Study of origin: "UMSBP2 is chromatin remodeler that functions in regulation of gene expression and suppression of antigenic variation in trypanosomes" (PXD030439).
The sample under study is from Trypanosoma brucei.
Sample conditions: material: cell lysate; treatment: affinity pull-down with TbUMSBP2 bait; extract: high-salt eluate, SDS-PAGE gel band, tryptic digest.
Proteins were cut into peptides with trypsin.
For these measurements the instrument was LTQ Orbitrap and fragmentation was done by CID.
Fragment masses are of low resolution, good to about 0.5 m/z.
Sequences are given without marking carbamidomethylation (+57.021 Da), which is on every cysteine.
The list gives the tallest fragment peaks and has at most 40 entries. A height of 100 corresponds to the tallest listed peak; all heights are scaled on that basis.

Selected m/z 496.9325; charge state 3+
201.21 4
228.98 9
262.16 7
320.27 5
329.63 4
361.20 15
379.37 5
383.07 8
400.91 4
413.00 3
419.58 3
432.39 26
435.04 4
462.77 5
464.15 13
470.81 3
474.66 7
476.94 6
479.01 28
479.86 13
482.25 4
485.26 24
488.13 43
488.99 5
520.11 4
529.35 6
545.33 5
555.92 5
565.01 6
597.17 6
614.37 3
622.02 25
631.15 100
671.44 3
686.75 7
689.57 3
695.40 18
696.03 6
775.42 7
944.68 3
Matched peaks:
262.16	y2
361.20	y3
432.39	y4
545.33	y5
631.15	y12++
695.40	y13++
228.98	b2
400.91	b7++
529.35	b10++
565.01	b11++
622.02	y12-H2O++
201.21	a2
Proposed peptides:
- VESNRVDGSLAVSR	99%
Mods: none | Monoisotopic mass: 1487.7692 Da | Mass error: +4.3 ppm | Explained intensity: 49% | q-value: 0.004 | Protein match: Protein phosphatase 2C, putative (Tb11.03.0390, Q387H4) | Position in protein: 165-178 | Species: Trypanosoma brucei | Neutral mass: 1487.776 Da